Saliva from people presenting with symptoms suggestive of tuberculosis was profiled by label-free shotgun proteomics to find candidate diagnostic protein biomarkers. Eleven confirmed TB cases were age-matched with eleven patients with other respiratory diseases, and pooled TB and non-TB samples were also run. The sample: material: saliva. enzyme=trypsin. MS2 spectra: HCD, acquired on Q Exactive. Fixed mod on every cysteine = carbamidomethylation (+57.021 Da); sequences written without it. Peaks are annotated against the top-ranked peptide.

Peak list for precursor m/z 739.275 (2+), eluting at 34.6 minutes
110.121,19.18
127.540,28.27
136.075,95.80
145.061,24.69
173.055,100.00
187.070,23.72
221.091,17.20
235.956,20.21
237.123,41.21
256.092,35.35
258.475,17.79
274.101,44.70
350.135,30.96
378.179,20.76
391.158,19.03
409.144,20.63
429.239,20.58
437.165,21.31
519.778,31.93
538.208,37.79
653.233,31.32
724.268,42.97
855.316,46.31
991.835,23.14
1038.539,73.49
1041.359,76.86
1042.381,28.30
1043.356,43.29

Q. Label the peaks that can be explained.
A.
378.18,y3 +CAK
538.21,y4 +C
653.23,y5 +D
724.27,y6 +A
855.32,y7 +M
1041.36,y9 +GE
173.06,b1 +(+43.01)-E
274.10,b2 +T
437.17,b3 +Y
256.09,b2-H2O
145.06,a1
187.07,internal-GE
221.09,internal-YG
350.14,internal-YGE
136.08,Y immonium

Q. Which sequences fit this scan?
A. (+43.01)-ETYGEMADCCAK (confidence 90%)

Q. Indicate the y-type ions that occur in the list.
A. y3, y4, y5, y6, y7 and y9.

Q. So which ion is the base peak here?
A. m/z: 173.055 | Ion: b1 | Description: the first residue (E), charge 1+